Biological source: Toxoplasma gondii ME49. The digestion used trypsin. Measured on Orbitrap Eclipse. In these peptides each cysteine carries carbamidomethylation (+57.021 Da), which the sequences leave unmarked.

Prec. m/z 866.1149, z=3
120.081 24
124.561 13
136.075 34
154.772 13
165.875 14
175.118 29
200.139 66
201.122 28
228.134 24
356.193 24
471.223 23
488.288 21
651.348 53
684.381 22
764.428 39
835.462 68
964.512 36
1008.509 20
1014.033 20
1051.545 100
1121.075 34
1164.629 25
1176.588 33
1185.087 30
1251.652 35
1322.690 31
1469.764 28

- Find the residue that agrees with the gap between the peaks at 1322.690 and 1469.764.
  The observed gap, 147.074, agrees with the residue mass of phenylalanine (F), 147.068.

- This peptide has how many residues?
  23 residues in total.

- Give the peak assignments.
  175.12 y1 +R | 488.29 y4 +IAE | 651.35 y5 +Y | 764.43 y6 +L | 835.46 y7 +A | 964.51 y8 +E | 1051.55 y9 +S | 1164.63 y10 +L | 1251.65 y11 +S | 1322.69 y12 +A | 1469.76 y13 +F | 1014.03 y18 2+ | 1121.08 y20 2+ +DV | 1185.09 y21 2+ +Q | 228.13 b2 +NL | 356.19 b3 +Q | 471.22 b4 +D | 1176.59 y21-NH3 2+ | 200.14 a2 | 201.12 int SI | 120.08 Imm-F | 136.08 Imm-Y

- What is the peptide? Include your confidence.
  - NLQDVSINDKFASLSEALYIAER (prob. 0.99)

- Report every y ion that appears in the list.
  y1, y4, y5, y6, y7, y8, y9, y10, y11, y12, y13, y18, y20 and y21.